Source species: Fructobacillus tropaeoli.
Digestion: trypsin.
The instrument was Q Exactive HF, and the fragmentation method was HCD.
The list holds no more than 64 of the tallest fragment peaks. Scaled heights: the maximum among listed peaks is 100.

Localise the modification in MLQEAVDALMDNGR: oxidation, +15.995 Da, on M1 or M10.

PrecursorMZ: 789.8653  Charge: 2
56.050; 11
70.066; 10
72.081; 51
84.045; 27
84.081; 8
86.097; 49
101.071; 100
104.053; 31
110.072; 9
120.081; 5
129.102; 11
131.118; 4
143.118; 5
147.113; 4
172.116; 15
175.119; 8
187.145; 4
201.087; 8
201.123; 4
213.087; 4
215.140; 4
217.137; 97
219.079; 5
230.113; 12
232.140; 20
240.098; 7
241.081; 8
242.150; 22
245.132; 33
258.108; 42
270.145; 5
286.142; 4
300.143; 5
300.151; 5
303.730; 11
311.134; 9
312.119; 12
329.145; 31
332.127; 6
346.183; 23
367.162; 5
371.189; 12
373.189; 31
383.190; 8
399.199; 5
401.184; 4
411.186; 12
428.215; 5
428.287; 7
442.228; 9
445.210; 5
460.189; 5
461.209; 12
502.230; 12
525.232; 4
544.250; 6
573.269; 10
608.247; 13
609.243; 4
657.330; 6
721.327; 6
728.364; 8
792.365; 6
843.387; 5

A fit to b2 at 245.132, b3 at 373.189 and y5 at 608.247 is obtained with M10 and not with M1. The modification lies on M10, hence MLQEAVDALM[+15.9949]DNGR.

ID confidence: 99%
Matched peaks:
y1 175.119
y2 232.140
y3 346.183
y4 461.209
y5 608.247
y6 721.327
y7 792.365
b2 245.132
b3 373.189
b4 502.230
b5 573.269
y5-CH4SO 544.250
y6-CH4SO 657.330
y7-CH4SO 728.364
a2 217.137
internal-EA 201.087
internal-QE-CO 230.113
internal-QE-H2O 240.098
internal-LQ 242.150
internal-QE 258.108
internal-AVD 286.142
internal-QEA-H2O 311.134
internal-QEA 329.145
internal-LQE 371.189
internal-QEAV 428.215
internal-LQEA 442.228
immonium V 72.081
immonium E-H2O 84.045
immonium L/I 86.097
immonium Q 101.071
immonium M 104.053